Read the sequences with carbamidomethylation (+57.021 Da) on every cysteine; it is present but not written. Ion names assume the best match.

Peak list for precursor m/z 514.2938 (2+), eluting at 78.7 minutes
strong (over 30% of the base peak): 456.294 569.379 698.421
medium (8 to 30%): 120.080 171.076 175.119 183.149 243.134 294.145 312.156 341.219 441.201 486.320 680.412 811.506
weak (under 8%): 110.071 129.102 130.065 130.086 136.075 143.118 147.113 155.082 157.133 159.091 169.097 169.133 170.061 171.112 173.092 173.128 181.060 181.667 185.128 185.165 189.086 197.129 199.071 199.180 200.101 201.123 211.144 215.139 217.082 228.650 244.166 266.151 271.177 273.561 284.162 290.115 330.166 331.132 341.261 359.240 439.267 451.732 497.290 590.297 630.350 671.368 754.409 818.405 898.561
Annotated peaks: 175.119 -> y1; 359.240 -> y3; 456.294 -> y4; 228.650 -> y4++; 569.379 -> y5; 698.421 -> y6; 811.506 -> y7; 217.082 -> b2; 330.166 -> b3; 271.177 -> y2-NH3; 439.267 -> y4-NH3; 680.412 -> y6-H2O; 199.071 -> b2-H2O; 312.156 -> b3-H2O; 441.201 -> b4-H2O; 189.086 -> a2; 157.133 -> internal AI-CO; 169.097 -> internal PA; 173.128 -> internal SI-CO; 183.149 -> internal IP-CO; 185.128 -> internal AI; 201.123 -> internal SI; 211.144 -> internal IP; 215.139 -> internal IE-CO; 243.134 -> internal IE
Proposed peptide: ESIEIPAIR - very high, 99%
Modified residues: none
Elemental formula: C45H78N12O15
Backbone bonds with an ion: 6 of 8
Source protein: UvrABC system protein A (uvrA, P9WQK7)
Position in protein: 610-618
Protein's organism: Mycobacterium tuberculosis
Precursor neutral mass: 1026.573 Da
Residues whose order the peaks leave open: E1-S2, A7-I8

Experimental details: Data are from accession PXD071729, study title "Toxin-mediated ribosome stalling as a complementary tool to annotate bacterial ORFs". The sample under study is from Mycobacterium tuberculosis H37Rv. Proteolytic enzyme: trypsin. What were the spectra measured on? Orbitrap Eclipse.